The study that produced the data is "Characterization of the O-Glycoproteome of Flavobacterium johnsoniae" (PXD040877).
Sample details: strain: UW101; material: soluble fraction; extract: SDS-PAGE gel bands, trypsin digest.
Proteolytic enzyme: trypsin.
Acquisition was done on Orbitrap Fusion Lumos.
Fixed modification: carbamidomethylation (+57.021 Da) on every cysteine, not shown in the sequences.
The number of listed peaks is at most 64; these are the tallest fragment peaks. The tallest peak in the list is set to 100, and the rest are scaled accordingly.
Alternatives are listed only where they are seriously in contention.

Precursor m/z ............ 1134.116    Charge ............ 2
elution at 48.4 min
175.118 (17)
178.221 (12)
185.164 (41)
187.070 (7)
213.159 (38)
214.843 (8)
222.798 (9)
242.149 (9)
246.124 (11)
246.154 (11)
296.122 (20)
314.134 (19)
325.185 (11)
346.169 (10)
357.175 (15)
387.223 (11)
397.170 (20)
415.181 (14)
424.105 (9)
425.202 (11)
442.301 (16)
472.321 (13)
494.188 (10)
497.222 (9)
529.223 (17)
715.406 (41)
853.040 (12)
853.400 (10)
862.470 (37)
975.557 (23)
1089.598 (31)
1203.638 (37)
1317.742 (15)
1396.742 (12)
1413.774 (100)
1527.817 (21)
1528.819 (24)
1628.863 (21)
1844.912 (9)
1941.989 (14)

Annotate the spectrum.
175.118 = y1 | 246.154 = y2 | 472.321 = y4 | 715.406 = y7 | 862.470 = y8 | 975.557 = y9 | 1089.598 = y10 | 1203.638 = y11 | 1413.774 = y13 | 1527.817 = y14 | 1628.863 = y15 | 1941.989 = y18 | 213.159 = b2 | 1396.742 = y13-NH3 | 185.164 = a2 | 187.070 = internal GE | 296.122 = internal PSE-H2O | 314.134 = internal PSE | 325.185 = internal NPL | 357.175 = internal GGEL | 415.181 = internal PSET | 529.223 = internal PSETN | 1528.819 = y14 isotope

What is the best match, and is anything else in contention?
LVLPSETNPLNNLFGGELLAR, probability 0.99

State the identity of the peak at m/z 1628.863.
The ion y15 gives the peak at m/z 1628.863; it corresponds to the last 15 residues (TNPLNNLFGGELLAR), charge 1+.

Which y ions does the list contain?
y1, y2, y4, y7, y8, y9, y10, y11, y13, y14, y15 and y18.

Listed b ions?
b2.

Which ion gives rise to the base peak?
m/z: 1413.774 | Ion: y13 | Description: the last 13 residues (PLNNLFGGELLAR), charge 1+